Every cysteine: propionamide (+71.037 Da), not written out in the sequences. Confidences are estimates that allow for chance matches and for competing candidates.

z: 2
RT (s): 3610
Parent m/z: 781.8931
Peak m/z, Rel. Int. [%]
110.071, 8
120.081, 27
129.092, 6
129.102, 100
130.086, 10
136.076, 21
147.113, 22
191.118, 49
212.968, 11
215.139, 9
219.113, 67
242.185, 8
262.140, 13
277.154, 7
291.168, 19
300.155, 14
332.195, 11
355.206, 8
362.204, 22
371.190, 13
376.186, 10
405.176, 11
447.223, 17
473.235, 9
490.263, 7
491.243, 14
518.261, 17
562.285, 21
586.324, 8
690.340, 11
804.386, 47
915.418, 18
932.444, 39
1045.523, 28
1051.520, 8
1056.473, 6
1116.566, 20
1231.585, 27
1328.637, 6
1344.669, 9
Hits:
1) AFLDALQNQAEAGSK 99%
Mods: none
Calculated mass: 1561.7736 Da
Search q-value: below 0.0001
Protein: Heat shock protein 75 kDa, mitochondrial (TRAP1, Q2TBI4)
Observed mass: 1561.772 Da
Residues the ladder does not order: A1-F2, G13-S14
Assigned peaks:
Imm-F	120.081
y1-H2O	129.102
y1-NH3	130.086
y1	147.113
a2	191.118
b2	219.113
y3	291.168
int(LDA)	300.155
b3	332.195
y4	362.204
int(FLD)	376.186
b4	447.223
y5-H2O	473.235
a5	490.263
y5	491.243
b5	518.261
y6	562.285
y7	690.340
y8	804.386
y9-NH3	915.418
y9	932.444
y10	1045.523
y11	1116.566
y12	1231.585
y13	1344.669

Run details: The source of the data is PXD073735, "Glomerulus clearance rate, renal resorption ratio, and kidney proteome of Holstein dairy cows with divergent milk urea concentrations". Sample species: Bos taurus. The sample: strain: German Holstein; material: kidney cortex and medulla; medium: total mixed ration, 15% crude protein. Digest: trypsin. The instrument in this experiment was Q Exactive HF.